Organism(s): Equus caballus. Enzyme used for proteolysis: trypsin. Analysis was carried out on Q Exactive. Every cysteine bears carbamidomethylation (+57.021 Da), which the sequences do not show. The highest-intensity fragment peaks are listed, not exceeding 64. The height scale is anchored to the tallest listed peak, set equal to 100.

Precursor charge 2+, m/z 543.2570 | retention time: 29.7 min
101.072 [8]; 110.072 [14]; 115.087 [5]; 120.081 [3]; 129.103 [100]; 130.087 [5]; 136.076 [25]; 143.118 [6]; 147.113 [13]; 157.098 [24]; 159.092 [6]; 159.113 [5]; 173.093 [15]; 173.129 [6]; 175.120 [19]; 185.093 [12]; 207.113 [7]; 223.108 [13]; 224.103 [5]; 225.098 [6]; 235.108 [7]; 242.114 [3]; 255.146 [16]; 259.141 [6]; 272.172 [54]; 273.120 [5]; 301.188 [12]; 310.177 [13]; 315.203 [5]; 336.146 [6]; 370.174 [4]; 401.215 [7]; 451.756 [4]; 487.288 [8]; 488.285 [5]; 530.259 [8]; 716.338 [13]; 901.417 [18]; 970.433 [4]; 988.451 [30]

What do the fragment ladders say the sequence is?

The precursor at m/z 543.2570, charge 2+, has a neutral mass of 1084.499 Da.

Starting from water plus a proton (19.018), the y series reads from the C-terminus:
y1 175.120: +156.102 = R
y2 272.172: +97.052 = P
y3 401.215: +129.043 = E
y4 530.259: +129.044 = E
y5 716.338: +186.079 = W
y7 901.417: +185.079 = a gap that could be A + N, or G + Q
y8 988.451: +87.034 = S
Step from the final y ion to the whole peptide (MH+): 97.06 = P

The b series goes from the N-terminus, and its starting value is a proton (1.007):
b2 185.093: +184.086 = a gap that could be P + S
b3 242.114: +57.021 = G
b4 370.174: +128.060 = Q

Match = PSGQWEEPR, mass (calc.) = 1084.494 Da.

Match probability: 99%
Annotation: y2 272.172 | y8 988.451 | a2 157.098 | y1 175.120 | y7 901.417 | y2-NH3 255.146 | y5 716.338 | b2 185.093 | Q immonium 101.072 | y4 530.259 | y3 401.215 | W immonium 159.092 | b3-H2O 224.103 | internal SGQ 273.120 | y8-H2O 970.433 | b4 370.174 | b3 242.114